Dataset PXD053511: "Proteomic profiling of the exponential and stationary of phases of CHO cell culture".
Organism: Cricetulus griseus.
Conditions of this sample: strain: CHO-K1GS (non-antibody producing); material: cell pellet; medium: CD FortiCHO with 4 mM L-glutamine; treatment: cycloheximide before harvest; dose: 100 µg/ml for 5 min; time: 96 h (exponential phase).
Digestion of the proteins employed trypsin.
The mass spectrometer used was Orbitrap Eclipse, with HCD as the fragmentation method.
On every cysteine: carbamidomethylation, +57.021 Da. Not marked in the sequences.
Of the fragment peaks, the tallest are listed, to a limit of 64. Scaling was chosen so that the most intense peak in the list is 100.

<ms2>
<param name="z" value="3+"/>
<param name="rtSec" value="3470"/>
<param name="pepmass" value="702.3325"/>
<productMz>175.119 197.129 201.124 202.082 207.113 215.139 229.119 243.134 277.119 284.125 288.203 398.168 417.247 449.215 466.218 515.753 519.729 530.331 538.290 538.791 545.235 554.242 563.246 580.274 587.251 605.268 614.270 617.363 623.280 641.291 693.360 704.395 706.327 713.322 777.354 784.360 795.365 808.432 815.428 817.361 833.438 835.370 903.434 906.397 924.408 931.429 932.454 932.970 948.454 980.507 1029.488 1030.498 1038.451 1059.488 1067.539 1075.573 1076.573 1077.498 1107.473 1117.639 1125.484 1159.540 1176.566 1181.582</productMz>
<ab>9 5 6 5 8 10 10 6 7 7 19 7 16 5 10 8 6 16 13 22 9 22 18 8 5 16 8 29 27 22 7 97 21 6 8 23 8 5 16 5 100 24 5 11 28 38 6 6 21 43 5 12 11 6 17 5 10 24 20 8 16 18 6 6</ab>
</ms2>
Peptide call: ELSHSSPGENSFESSLELR 99%
Modifications: none
Elemental formula: C88H137N25O35
Calculated monoisotopic mass: 2103.9709 Da
Error: +2.3 ppm
Intensity explained: 62%
Bonds covered: 13 of 18
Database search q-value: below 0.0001
Observed mass: 2103.976 Da
Order not shown by the fragments: E1-L2, S3-S6, P7-G8
Labelled peaks: 175.12 -> y1, 201.12 -> internal-LS, 202.08 -> internal-NS, 215.14 -> a2, 243.13 -> b2, 277.12 -> internal-FE, 284.13 -> internal-PGE, 288.20 -> y2, 398.17 -> internal-PGEN, 417.25 -> y3, 449.22 -> b4-H2O, 519.73 -> b10 2+, 530.33 -> y4, 554.24 -> b11-H2O 2+, 563.25 -> b11 2+, 617.36 -> y5, 623.28 -> b6-H2O, 641.29 -> b6, 704.40 -> y6, 777.35 -> b8-H2O, 795.37 -> b8, 815.43 -> y7-H2O, 833.44 -> y7, 906.40 -> b9-H2O, 924.41 -> b9, 980.51 -> y8, 1038.45 -> b10, 1067.54 -> y9, 1107.47 -> b11-H2O, 1125.48 -> b11, 1181.58 -> y10